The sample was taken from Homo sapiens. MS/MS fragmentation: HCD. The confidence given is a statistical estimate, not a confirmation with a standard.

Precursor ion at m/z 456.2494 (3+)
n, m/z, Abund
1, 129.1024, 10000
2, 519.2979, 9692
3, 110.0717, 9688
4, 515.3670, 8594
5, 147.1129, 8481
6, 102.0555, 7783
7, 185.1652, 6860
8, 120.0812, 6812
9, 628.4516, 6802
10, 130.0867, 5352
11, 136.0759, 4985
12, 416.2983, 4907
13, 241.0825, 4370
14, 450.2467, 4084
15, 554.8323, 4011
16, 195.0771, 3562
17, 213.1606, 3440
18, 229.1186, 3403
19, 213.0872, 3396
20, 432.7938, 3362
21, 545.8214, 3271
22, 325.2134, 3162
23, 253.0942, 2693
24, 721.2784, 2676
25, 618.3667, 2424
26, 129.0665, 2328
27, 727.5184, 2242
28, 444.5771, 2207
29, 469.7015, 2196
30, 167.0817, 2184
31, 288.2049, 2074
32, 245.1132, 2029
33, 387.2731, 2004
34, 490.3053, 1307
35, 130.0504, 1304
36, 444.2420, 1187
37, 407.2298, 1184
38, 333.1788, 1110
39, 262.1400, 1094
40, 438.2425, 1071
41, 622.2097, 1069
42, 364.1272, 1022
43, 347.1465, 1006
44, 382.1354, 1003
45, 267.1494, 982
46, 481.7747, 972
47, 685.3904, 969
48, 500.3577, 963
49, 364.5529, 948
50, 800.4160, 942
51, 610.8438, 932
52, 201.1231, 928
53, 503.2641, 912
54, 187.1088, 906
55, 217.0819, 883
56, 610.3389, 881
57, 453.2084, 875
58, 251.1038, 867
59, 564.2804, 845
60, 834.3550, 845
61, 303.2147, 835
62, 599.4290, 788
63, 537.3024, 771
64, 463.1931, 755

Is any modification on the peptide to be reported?
No, nothing to report.

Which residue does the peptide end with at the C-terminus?
K, lysine.

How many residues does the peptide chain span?
11 residues.

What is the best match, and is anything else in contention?
1. EEEDHVLVLRK 0.99

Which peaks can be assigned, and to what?
129.1024 → y1-H2O
110.0717 → imm(H)
515.3670 → y4
147.1129 → y1
102.0555 → a1
185.1652 → VL-CO internal
628.4516 → y5
130.0867 → y1-NH3
416.2983 → y3
241.0825 → b2-H2O
450.2467 → precursor-H2O+++
554.8323 → y9++
213.1606 → VL internal
432.7938 → y7++
545.8214 → y9-H2O++
253.0942 → DH internal
721.2784 → b6-H2O
727.5184 → y6
490.3053 → y8++
622.2097 → b5-H2O
364.1272 → EDH-H2O internal
382.1354 → EDH internal
610.8438 → y10-H2O++ isotope
610.3389 → y10-H2O++
834.3550 → b7-H2O
303.2147 → y2

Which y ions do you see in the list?
y1, y2, y3, y4, y5, y6, y7, y8 and y9.